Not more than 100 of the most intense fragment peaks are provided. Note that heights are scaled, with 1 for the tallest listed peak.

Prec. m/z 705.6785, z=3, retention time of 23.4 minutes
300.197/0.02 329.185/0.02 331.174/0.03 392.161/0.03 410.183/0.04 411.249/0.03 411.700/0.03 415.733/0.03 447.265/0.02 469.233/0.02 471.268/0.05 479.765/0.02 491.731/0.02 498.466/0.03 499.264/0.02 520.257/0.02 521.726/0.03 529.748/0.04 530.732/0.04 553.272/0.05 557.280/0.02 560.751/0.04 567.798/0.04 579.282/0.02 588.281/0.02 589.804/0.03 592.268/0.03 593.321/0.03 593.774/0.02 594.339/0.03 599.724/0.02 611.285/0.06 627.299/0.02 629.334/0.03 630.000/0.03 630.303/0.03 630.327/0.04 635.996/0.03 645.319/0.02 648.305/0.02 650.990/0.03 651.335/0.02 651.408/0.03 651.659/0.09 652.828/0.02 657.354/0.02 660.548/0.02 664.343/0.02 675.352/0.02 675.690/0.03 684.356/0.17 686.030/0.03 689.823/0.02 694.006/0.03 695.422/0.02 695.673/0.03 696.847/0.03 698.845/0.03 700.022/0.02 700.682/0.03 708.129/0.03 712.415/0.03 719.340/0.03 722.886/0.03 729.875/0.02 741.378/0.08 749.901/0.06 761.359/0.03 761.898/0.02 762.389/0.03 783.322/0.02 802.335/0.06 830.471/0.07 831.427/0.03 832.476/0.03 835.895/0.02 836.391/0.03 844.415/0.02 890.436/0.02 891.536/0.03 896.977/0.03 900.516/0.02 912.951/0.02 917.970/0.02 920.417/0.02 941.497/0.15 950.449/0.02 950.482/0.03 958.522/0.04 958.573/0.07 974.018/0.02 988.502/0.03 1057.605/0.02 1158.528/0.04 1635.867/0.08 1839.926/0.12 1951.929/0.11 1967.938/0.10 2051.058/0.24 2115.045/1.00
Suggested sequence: FQGM[Oxidation]HGQQQVQHVFQTAK [confident]
Elemental formula: C92H139N29O27S | Matched intensity: 47% | Backbone bonds with an ion: 11 of 17 | Organism: Arabidopsis thaliana
Assigned peaks:
* 2115.045 = precursor+
* 684.356 = precursor-CH4SO+++
* 941.497 = y8-NH3+
* 1839.926 = y16+
* 1951.929 = b17-NH3+
* 1967.938 = y17+
* 1635.867 = y14+
* 741.378 = y13-NH3++
* 830.471 = y7+
* 749.901 = y13++
* 802.335 = b7+
* 958.522 = y8+
* 593.321 = y10++
* 415.733 = y7++
* 594.339 = y5+
* 761.359 = b13++
* 700.022 = precursor-NH3+++
* 657.354 = y11++
* 479.765 = y8++
* 447.265 = y4+
* 1057.605 = y9+

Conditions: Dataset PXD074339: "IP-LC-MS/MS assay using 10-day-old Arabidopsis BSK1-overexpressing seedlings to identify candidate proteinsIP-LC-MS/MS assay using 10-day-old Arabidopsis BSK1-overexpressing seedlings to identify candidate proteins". Sampled organism(s): Arabidopsis thaliana. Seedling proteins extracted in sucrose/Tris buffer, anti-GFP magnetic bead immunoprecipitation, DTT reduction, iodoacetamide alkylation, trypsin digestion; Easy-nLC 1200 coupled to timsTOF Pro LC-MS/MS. Conditions of this sample: material: seedlings; time: 10 days; extract: anti-GFP immunoprecipitation. The peptides come from proteins digested with trypsin. Instrument and fragmentation method: timsTOF Pro, CID.